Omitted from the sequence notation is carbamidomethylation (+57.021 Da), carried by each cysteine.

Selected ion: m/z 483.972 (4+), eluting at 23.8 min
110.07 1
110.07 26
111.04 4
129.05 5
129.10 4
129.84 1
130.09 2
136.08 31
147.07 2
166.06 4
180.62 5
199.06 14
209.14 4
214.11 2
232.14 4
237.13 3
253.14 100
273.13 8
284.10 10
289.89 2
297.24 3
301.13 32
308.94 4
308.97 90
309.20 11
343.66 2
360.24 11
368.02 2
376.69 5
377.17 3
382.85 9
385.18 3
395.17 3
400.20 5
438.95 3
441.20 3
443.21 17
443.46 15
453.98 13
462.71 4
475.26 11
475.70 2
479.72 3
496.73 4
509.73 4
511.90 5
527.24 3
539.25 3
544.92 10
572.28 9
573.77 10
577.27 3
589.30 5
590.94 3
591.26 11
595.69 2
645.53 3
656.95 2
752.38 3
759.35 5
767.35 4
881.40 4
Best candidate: YHVSYHHQEYNDGRK
Chance of being right: 99%
Close rivals: none in contention
Chemical formula: C85H117N27O26
Calculated mass: 1931.8663 Da
Explained intensity: 45%
Bonds covered: 10 of 14
Organism: Homo sapiens
Order taken from the database: S4-H6, G13-K15
Interpreted peaks: 360.24 (y3), 180.62 (y3 2+), 475.26 (y4), 589.30 (y5), 752.38 (y6), 376.69 (y6 2+), 881.40 (y7), 441.20 (y7 2+), 573.77 (y9 2+), 382.85 (y9 3+), 767.35 (y12 2+), 511.90 (y12 3+), 544.92 (y13 3+), 443.21 (y14 4+), 301.13 (b2), 400.20 (b3), 462.71 (b7 2+), 591.26 (b9 2+), 129.10 (y1-H2O), 130.09 (y1-NH3), 572.28 (y5-NH3), 496.73 (y8-NH3 2+), 273.13 (a2), 479.72 (precursor-NH3 4+), 395.17 (internal-HQE), 110.07 (imm. H), 136.08 (imm. Y), 443.46 (y14 4+ iso1)

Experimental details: Origin (species): Homo sapiens. The peptides come from proteins digested with trypsin. Fragmentation type: HCD.